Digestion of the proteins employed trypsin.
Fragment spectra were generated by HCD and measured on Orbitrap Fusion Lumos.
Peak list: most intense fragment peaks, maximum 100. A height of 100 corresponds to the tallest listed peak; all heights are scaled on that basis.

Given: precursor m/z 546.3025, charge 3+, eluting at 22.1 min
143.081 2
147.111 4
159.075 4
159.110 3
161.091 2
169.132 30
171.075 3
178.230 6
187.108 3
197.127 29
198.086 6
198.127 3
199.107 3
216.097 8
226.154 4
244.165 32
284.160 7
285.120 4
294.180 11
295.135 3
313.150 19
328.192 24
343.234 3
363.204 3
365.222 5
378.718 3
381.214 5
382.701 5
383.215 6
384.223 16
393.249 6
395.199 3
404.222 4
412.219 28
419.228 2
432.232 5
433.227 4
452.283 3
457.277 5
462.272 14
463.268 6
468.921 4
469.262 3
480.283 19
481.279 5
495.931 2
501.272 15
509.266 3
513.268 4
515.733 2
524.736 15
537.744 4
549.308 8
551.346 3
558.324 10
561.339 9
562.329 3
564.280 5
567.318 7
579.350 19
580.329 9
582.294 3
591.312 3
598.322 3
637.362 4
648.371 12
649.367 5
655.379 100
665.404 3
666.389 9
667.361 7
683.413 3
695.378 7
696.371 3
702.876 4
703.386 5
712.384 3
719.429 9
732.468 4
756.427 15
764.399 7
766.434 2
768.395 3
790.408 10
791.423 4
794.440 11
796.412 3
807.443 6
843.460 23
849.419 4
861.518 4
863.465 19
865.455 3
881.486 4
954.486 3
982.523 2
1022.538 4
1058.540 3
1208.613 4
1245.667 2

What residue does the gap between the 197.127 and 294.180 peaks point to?
Subtraction gives 97.053, which matches the residue mass of proline (P) (97.053).

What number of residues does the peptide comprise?
Residue count: 16.

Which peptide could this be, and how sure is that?
VPPVSVSQSTPTNVPK
Probability: 0.98

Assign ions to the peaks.
655.38 = y6; 244.17 = y2; 169.13 = a2; 197.13 = b2; 412.22 = int PTNV; 328.19 = y6^2; 843.46 = y8; 579.35 = b6; 480.28 = b5; 313.15 = int PTN; 863.47 = b9-H2O; 756.43 = y7; 462.27 = b5-H2O; 648.37 = b7-H2O; 294.18 = b3; 794.44 = b8; 558.32 = y5; 666.39 = b7; 561.34 = b6-H2O; 216.10 = int SQ; 284.16 = int PVS; 198.09 = int SQ-H2O; 393.25 = b4; 381.21 = int PPVS; 457.28 = y4; 637.36 = y6-H2O; 147.11 = y1; 881.49 = b9; 226.15 = y2-H2O; 712.38 = y14-NH3^2; 954.49 = y9-NH3; 378.72 = y7^2; 343.23 = y3; 199.11 = int TP; 1058.54 = y10; 187.11 = int VS; 598.32 = int PVSVSQ; 452.28 = a5; 982.52 = b10